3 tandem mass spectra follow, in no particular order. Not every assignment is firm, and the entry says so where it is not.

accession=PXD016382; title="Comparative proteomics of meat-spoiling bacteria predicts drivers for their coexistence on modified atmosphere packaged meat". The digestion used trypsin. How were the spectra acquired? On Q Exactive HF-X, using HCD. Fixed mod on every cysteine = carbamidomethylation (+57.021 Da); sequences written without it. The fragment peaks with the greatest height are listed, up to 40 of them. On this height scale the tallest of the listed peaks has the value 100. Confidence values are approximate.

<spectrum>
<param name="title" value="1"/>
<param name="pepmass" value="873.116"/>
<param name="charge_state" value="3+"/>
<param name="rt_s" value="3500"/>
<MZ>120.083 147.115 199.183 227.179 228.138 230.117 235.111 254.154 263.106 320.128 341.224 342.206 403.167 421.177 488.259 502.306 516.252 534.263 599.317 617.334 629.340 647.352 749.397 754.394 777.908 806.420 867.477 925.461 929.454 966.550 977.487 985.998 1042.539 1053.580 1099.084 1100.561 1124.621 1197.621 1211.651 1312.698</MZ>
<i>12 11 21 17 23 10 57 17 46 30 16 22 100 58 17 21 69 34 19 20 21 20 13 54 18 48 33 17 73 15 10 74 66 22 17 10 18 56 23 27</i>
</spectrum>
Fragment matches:
ion	m/z
y1 +K	147.115
y4 +NQL	502.306
y5 +D	617.334
y6 +H	754.394
y7 +I	867.477
y8 +V	966.550
y9 +S	1053.580
y10 +A	1124.621
y11 +S	1211.651
y12 +T	1312.698
y14^2+ +GQ	749.397
y15^2+ +G	777.908
y16^2+ +G	806.420
y18^2+ +DM	929.454
y19^2+ +I	985.998
y20^2+ +I	1042.539
y21^2+ +I	1099.084
b2 +DF	263.106
b3 +G	320.128
b4 +T	421.177
b5 +I	534.263
b6 +I	647.352
y19-NH3^2+	977.487
b4-H2O	403.167
b5-H2O	516.252
b6-H2O	629.340
a2	235.111
int II-CO	199.183
int II	227.179
int QT	230.117
int IID	342.206
immonium F	120.083
Suggested sequence: DFGTIIIDMGGGQTSASVIHDNQLK
Certainty: almost certain
Monoisotopic mass: 2616.2854 Da | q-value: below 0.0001 | Source protein: Cell division protein FtsA (ftsA, A0AAW8RCV2)

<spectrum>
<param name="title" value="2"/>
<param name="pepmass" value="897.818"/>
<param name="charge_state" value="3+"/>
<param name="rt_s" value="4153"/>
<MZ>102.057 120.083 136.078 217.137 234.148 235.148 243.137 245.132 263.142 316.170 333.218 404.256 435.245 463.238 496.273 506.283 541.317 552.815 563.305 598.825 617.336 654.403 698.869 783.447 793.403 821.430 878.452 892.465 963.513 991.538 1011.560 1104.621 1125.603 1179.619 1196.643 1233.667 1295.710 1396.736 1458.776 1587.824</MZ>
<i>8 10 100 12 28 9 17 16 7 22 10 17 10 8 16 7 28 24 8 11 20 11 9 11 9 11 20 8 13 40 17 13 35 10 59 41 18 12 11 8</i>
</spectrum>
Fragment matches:
ion	m/z
y2 +SK	234.148
y3 +V	333.218
y4 +A	404.256
y5 +H	541.317
y6 +I	654.403
y7 +E	783.447
y9 +LD	1011.560
y9^2+	506.283
y10 +N	1125.603
y10^2+	563.305
y11 +A	1196.643
y11^2+	598.825
y12 +V	1295.710
y13 +Y	1458.776
y14 +E	1587.824
b2 +FP	245.132
b3 +A	316.170
b4 +F	463.238
b8	821.430
b9 +G	878.452
b10 +L	991.538
b11 +I	1104.621
b12 +E	1233.667
b13 +Y	1396.736
y11-NH3	1179.619
a2	217.137
a4	435.245
int YV-CO	235.148
int IE	243.137
int YV	263.142
immonium E	102.057
immonium F	120.083
immonium Y	136.078
Suggested sequence: FPAFSTGIGLIEYVANLDEIHAVSK
Certainty: about even
Runners-up: PFAFSTGIGLIEYVANLDEIHAVSK [about even]
Two adjacent residues could be the other way round.

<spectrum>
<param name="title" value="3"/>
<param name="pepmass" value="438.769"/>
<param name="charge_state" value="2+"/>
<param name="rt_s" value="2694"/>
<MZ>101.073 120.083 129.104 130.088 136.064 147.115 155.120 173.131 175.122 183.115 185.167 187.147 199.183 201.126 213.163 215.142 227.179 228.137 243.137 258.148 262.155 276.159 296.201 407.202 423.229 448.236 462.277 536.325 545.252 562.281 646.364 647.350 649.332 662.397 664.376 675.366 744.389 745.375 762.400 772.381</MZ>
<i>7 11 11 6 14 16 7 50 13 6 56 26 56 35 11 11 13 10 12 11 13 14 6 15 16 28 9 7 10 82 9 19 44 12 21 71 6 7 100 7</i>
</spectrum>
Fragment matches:
ion	m/z
y1 +K	147.115
y2 +E	276.159
y3 +F	423.229
y5 +QI	664.376
b2 +LV	213.163
y1-H2O	129.104
y1-NH3	130.088
y2-H2O	258.148
y5-H2O	646.364
y5-NH3	647.350
a2	185.167
immonium Q	101.073
immonium F	120.083
Suggested sequence: LVQIFEK
Certainty: highly likely
Monoisotopic mass: 875.5117 Da | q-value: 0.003 | Source protein: Cell division protein FtsA (ftsA, A0AAW8RCV2)
Probable second peptide in the scan: LSINWSR/2 at m/z 438.25, with y1 175.122, b2 201.126, y2 262.155, y3 448.236, y4 562.281, y5 675.366, y6 762.400